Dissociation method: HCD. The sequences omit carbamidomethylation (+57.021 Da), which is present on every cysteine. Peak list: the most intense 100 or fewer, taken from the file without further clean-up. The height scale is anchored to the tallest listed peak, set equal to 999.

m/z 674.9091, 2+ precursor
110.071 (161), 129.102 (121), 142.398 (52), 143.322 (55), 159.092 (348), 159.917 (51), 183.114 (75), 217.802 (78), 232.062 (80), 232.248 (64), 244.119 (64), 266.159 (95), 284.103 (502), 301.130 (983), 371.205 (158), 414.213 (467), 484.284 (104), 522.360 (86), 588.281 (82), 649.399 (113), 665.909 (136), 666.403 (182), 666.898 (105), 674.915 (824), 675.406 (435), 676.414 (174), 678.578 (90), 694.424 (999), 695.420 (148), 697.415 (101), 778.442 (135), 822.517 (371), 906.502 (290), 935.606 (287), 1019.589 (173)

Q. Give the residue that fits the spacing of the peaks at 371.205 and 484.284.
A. The gap amounts to 113.079; the matching residue is leucine or isoleucine (L/I) at residue mass 113.084.

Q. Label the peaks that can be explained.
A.
ion	m/z
y3	371.205
y4	484.284
y6	694.424
y7	822.517
y8	935.606
b2	301.130
b3	414.213
y1-H2O	129.102
y2-H2O	266.159
b2-NH3	284.103
parent-H2O++	665.909
parent-NH3++	666.403
H immonium	110.071
W immonium	159.092
parent-NH3++ 13C	666.898

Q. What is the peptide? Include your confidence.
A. WNILKPLISHK, near certain, 99%

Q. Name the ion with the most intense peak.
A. The ion y6 accounts for m/z 694.424: the last 6 residues (PLISHK), charge 1+.